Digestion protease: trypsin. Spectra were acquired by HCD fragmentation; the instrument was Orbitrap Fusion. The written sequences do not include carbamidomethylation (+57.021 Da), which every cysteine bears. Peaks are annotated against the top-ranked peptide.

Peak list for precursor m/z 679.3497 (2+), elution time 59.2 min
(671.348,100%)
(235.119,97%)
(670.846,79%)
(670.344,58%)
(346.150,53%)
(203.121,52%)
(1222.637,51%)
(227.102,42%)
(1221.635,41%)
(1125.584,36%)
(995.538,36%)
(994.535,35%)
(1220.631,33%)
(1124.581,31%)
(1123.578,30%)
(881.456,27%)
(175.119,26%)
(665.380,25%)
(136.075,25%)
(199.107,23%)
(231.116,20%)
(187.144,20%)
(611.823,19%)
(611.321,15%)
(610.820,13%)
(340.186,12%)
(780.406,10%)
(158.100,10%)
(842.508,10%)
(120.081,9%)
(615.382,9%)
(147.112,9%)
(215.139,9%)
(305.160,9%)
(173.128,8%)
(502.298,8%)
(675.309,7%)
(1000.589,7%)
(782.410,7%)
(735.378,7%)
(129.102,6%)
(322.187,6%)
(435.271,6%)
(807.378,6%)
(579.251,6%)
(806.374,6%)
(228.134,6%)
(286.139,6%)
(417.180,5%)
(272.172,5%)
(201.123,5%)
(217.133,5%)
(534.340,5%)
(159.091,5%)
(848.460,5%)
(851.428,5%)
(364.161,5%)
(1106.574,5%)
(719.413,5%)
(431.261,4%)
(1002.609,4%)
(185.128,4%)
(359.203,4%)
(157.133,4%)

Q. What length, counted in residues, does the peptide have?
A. 11 residues in total.

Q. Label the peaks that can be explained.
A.
y1+: 175.12
y2+: 322.19
y3+: 435.27
y4+: 534.34
y5+: 665.38
y6+: 780.41
y7+: 881.46
y8+: 994.54
y9+: 1123.58
y10+: 1220.63
y10++: 610.82
b2+: 235.12
b3+: 364.16
y2-NH3+: 305.16
b3-H2O+: 346.15
b6-H2O+: 675.31
parent-H2O++: 670.34
internal LT-CO: 187.14
internal PE-CO: 199.11
internal LT: 215.14
internal PE: 227.10
internal PEL: 340.19
imm. F: 120.08
y10++ isotope: 611.32
y10++ 2nd isotope: 611.82
parent-H2O++ isotope: 670.85
parent-H2O++ 2nd isotope: 671.35
y8+ isotope: 995.54
y9+ isotope: 1124.58
y9+ 2nd isotope: 1125.58
y10+ isotope: 1221.64
y10+ 2nd isotope: 1222.64

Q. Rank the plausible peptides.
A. HPELTDMVIFR
Est. probability: 0.99
Further peaks fit a co-eluting peptide: MVEGVNILANAVK, charge 2, m/z 679.38; its peaks: y1+ 147.11, b2+ 231.12, b4+ 417.18, y4+ 431.26, y5+ 502.30, y6+ 615.38, y8+ 842.51